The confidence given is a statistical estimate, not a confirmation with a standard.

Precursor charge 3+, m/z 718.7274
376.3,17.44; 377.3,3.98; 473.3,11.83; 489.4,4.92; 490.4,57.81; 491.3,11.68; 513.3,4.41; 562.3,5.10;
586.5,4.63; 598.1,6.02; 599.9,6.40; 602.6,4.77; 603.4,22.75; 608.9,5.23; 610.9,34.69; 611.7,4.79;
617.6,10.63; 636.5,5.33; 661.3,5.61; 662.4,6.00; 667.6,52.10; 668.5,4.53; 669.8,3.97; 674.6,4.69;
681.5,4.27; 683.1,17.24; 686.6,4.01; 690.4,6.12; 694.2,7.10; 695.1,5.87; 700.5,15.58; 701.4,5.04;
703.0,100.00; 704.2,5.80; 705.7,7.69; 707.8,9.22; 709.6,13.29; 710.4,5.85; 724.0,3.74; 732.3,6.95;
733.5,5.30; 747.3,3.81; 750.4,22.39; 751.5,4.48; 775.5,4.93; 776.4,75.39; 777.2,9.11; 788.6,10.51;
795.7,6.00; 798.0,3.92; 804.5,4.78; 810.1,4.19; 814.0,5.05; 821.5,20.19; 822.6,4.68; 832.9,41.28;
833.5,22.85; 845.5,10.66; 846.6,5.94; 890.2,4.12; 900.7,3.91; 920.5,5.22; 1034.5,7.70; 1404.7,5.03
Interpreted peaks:
376.3 y1
377.3 y1 isotope
473.3 y2-NH3
490.4 y2
491.3 y2 isotope
586.5 y3-NH3
603.4 y3
610.9 b8 2+
617.6 y8 2+
667.6 y9 2+ or b9 2+
703.0 b10 2+
750.4 y4
751.5 y4 isotope
776.4 b11 2+
821.5 y5
822.6 y5 isotope
832.9 b12 2+
920.5 b6
1034.5 b7
1404.7 b10
Likeliest peptide: [+229.1629]-YQQDGVNWLAFLNK[+229.1629]
Probability correct: 99%
Modifications: a TMT 6/10/11-plex tag on the N-terminus and a TMT 6/10/11-plex tag on K14
Mass error: -3.3 ppm
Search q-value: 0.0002
Source protein: TATA-binding protein-associated factor 172 (BTAF1, O14981)
Position in protein: 1269-1282
Taxon: Homo sapiens
Neutral mass: 2153.160 Da
Residues whose order the peaks leave open: Y1-V6

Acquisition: Species sampled: Homo sapiens. Digestion protease: trypsin. MS instrument: Orbitrap Fusion Lumos | fragmentation: CID. Fragment masses are of low resolution, good to about 0.5 m/z.